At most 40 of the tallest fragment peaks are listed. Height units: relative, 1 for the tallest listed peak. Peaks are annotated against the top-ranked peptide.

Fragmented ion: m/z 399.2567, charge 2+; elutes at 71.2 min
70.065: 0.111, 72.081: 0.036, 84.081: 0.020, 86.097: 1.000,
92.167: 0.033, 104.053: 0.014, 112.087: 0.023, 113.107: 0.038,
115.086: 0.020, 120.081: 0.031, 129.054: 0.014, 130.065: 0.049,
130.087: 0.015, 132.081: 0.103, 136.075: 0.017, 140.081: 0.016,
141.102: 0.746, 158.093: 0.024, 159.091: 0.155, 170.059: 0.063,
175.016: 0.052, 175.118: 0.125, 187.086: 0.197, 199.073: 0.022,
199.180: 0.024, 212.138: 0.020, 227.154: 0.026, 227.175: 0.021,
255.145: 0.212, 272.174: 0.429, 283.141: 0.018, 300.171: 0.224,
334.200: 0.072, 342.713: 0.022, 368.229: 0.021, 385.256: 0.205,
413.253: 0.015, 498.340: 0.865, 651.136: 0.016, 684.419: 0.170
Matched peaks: y1 +R 175.12, y3 +PI 385.26, y4 +L 498.34, b3 +KGN 300.17, b4 +L 413.25, y1-NH3 158.09, y3-NH3 368.23, b3-NH3 283.14, a3 272.17, Imm-P 70.07, Imm-K-NH3 84.08, Imm-L/I 86.10, Imm-R-NH3 112.09
Putative IDs:
1. KGNLPIR (0.80)

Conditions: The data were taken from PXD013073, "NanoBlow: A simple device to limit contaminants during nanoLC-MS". Source species: Mus musculus. The protease here was trypsin. Spectra were acquired by HCD fragmentation; the instrument was Q Exactive.